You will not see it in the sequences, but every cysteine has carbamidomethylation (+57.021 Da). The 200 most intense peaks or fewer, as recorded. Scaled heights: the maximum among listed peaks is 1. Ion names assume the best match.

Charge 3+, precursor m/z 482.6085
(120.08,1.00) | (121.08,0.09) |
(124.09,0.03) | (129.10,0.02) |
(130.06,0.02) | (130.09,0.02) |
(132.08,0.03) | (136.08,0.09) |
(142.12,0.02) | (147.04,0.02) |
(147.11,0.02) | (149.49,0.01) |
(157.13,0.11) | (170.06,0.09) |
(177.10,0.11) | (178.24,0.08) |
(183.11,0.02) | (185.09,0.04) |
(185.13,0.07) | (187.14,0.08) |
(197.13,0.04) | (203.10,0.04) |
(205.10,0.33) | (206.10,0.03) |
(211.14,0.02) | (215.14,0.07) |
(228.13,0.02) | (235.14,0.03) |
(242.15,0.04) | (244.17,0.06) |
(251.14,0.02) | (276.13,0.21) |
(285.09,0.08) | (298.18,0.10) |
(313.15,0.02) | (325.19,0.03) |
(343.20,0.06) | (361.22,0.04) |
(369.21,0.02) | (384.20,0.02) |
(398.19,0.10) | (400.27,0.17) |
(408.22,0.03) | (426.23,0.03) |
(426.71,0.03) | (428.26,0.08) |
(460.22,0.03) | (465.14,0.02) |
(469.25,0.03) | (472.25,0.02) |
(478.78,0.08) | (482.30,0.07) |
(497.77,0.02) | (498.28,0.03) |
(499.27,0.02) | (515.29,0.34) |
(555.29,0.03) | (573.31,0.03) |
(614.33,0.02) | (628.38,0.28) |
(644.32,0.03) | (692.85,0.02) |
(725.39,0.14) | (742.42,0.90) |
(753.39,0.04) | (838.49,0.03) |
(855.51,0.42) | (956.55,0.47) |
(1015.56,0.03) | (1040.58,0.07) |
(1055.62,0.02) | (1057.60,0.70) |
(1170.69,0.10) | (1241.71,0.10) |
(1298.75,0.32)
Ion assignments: y1 147.11, y2 244.17, y3 400.27, y4 515.29, y5 628.38, y6 742.42, y7 855.51, y7++ 428.26, y8 956.55, y8++ 478.78, y9 1057.60, y10 1170.69, y12 1298.75, b2 205.10, b3 276.13, y1-H2O 129.10, y1-NH3 130.09, y6-NH3 725.39, y9-NH3 1040.58, b5-H2O 472.25, b6-H2O 573.31, a2 177.10, int(AI-CO) 157.13, int(TT-H2O) 185.09, int(AI) 185.13, int(IT-CO) 187.14, int(IT-H2O) 197.13, int(TT) 203.10, int(IT) 215.14, int(LN) 228.13, int(GAI) 242.15, int(GAIT) 343.20, int(NIDR) 499.27, immonium F 120.08, immonium F isotope 121.08, b2 isotope 206.10
Putative peptide: FGAITTLNIDRPK 0.99
PTMs: none
Formula: C65H108N18O19
Mass error: -0.1 ppm
Explained intensity: 81%
Backbone bonds with an ion: 12 of 12
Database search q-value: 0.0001
Protein: Uncharacterized protein LOC113494172 (LOC113494172, A0A7E5VJ06)
Taxon: Trichoplusia ni

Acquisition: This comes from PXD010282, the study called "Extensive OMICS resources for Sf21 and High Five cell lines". Species in the dataset: Spodoptera frugiperda and Trichoplusia ni. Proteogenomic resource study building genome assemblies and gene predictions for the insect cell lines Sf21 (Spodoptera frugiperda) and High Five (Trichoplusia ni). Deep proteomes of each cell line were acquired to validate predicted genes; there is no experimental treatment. Experimental condition: strain: High Five; material: cells; extract: tryptic peptides, high pH reversed-phase prefractionated; method: MaxQuant Andromeda peak list, HCD FTMS. Digestion protease: trypsin. Fragments with a clear isotope pattern were recalculated as singly charged ions.